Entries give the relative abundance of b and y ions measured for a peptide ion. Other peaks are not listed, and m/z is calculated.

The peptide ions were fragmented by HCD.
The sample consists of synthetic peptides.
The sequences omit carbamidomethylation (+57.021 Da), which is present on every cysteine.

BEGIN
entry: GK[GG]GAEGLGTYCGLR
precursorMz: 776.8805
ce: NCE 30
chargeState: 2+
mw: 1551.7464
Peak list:
- 1253.594/999 y12
- 1196.573/200 y11
- 1125.536/420 y10
- 996.493/709 y9
- 939.472/170 y8
- 826.388/649 y7
- 769.366/100 y6
- 748.370/120 y13++
- 727.373/100 b7
- 668.318/140 y5
- 614.289/50 b6
- 557.268/170 b5
- 505.255/70 y4
- 428.225/120 b4
- 357.188/70 b3
- 345.224/80 y3
- 300.167/210 b2
- 175.119/80 y1
END

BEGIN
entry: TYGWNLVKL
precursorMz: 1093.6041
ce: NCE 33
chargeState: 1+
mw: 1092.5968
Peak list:
- 992.556/50 y8
- 834.414/330 b7
- 829.493/250 y7
- 772.472/60 y6
- 735.346/999 b6
- 622.262/470 b5
- 586.392/280 y5
- 508.219/240 b4
- 472.349/210 y4
- 359.265/150 y3
- 322.140/380 b3
- 265.118/220 b2
- 260.197/500 y2
END

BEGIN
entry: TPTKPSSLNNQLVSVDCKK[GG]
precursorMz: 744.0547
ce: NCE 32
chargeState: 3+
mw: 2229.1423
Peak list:
- 1168.596/100 b11
- 1062.561/260 y8
- 1040.537/150 b10
- 949.477/669 y7
- 926.494/190 b9
- 850.409/999 y6
- 812.451/120 b8
- 763.377/240 y5
- 699.367/60 b7
- 664.308/400 y4
- 641.344/90 b12++
- 584.801/320 b11++
- 549.281/480 y3
- 520.772/210 b10++
- 428.250/120 b4
- 389.251/270 y2
- 300.155/60 b3
- 261.156/180 y1
- 199.108/190 b2
END

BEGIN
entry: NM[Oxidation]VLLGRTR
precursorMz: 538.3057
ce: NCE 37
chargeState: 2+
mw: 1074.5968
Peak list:
- 814.526/375 y7
- 715.457/624 y6
- 602.373/624 y5
- 489.289/749 y4
- 407.767/500 y7++
- 361.154/375 b3
- 358.232/250 y6++
- 276.167/250 y2
- 262.086/999 b2
- 175.119/624 y1
END

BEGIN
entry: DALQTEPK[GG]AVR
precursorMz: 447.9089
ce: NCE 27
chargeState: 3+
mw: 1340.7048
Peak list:
- 914.505/200 y7
- 813.458/80 y6
- 684.415/430 y5
- 658.304/10 b6
- 587.362/50 y4
- 578.328/70 y9++
- 529.262/30 b5
- 521.786/50 y8++
- 457.756/60 y7++
- 428.214/20 b4
- 345.224/190 y3
- 342.711/999 y5++
- 300.155/80 b3
- 294.185/20 y4++
- 274.187/50 y2
- 187.071/220 b2
- 175.119/70 y1
END

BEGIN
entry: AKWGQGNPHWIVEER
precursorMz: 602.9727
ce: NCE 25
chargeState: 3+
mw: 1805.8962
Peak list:
- 1065.548/107 y8
- 831.436/143 y6
- 804.389/999 y13++
- 752.378/36 b13++
- 711.350/392 y12++
- 682.839/36 y11++
- 645.357/143 y5
- 618.810/71 y10++
- 581.781/107 b10++
- 533.277/107 y8++
- 532.273/71 y4
- 488.741/107 b9++
- 386.219/71 b3
- 304.162/107 y2
- 200.139/250 b2
- 175.119/71 y1
END